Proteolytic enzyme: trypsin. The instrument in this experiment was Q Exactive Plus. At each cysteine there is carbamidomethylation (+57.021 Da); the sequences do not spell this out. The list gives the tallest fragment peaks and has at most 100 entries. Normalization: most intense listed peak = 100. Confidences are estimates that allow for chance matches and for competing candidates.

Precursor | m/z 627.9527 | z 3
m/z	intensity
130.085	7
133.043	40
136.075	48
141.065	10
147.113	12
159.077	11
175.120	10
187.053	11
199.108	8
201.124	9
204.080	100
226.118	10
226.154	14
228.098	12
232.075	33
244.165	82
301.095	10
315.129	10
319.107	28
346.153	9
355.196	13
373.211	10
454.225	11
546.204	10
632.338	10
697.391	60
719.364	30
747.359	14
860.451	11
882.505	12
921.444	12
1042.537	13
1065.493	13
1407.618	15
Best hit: CASASSFECGKPQVEPK, confident, 99%
PTMs: only the fixed ones
Formula: C78H124N22O28S2
Theoretical neutral mass: 1880.8397 Da
Error: -1.8 ppm
Explained intensity: 68%
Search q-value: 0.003
Observed mass: 1880.836 Da
Peptide ends: one end was not made by the enzyme
Explained peaks: 130.085 = y1-NH3+, 133.043 = a1+, 141.065 = int(AS-H2O), 147.113 = y1+, 159.077 = int(AS), 204.080 = a2+, 226.118 = int(PQ), 226.154 = y2-H2O+, 232.075 = b2+, 244.165 = y2+, 301.095 = b3-H2O+, 319.107 = b3+, 346.153 = int(CGK), 355.196 = y3-H2O+, 373.211 = y3+, 546.204 = b6-H2O+, 697.391 = y6+, 882.505 = y8+, 1042.537 = y9+